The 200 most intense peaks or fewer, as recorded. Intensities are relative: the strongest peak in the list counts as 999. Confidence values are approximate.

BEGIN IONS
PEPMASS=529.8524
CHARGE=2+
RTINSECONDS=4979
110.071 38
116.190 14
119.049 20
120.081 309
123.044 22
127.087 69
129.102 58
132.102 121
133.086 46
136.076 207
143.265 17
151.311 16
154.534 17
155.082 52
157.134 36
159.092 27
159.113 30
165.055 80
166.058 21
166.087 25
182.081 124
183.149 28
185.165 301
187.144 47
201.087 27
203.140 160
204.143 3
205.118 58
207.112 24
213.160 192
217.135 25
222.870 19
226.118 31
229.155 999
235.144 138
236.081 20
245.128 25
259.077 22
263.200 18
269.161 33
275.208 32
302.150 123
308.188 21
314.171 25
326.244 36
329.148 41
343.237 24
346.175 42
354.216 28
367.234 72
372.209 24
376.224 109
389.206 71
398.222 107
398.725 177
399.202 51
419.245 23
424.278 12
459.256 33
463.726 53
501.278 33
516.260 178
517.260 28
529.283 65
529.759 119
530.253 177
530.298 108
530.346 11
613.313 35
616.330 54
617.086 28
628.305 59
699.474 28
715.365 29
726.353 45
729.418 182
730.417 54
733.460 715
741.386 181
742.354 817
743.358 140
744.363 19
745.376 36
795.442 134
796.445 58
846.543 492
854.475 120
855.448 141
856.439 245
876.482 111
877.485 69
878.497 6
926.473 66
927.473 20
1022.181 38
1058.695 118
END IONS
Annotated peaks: 229.155 y2; 733.460 y6; 846.543 y7; 120.081 imm F; 185.165 a2; 213.160 b2; 132.102 y1; 1058.695 precursor; 367.234 y6^2; 326.244 b3
Putative peptide: IVLTFKKPL, low
Precursor neutral mass: 1057.690 Da

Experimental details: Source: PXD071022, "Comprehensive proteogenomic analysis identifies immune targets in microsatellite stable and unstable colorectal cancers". Taxon: Homo sapiens. Sample details: material: primary tumor tissue (colon); clinical group: gastrointestinal stromal tumor; extract: HLA class I peptides (W6/32 immunoprecipitation). Prep note: protease digestion skipped. Data were collected on Orbitrap Ascend.